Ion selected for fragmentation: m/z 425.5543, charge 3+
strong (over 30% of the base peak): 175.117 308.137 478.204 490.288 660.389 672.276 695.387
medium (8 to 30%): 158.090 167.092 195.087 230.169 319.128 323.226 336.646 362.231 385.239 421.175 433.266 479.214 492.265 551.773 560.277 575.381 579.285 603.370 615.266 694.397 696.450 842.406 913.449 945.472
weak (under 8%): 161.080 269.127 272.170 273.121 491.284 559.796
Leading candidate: [+304.2071]-GAGLGHGMDR
Probability: 99%
PTMs: a TMTpro tag on the N-terminus
Chemical formula: C46[13C]7H88N16[15N]2O16S
Precursor mass error: -8.7 ppm
Explained intensity: 66%
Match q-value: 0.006
Cleavage: one end was not made by the enzyme
Stretches of unproven order: M8-D9
Assigned peaks: {"y4": 478.204, "b3": 490.288, "y1": 175.117, "b5": 660.389, "y5++": 308.137, "y6": 672.276, "b4": 603.370, "y6++": 336.646, "b2": 433.266, "y5": 615.266, "a4": 575.381, "b1": 362.231, "y1-NH3": 158.090, "y3": 421.175, "y8": 842.406, "y2-NH3": 273.121}

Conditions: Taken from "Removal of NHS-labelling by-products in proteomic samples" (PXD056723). Organisms in this study: Homo sapiens and Bos taurus. The digestion used trypsin. Fragmentation was carried out by HCD, with Orbitrap Ascend as the instrument.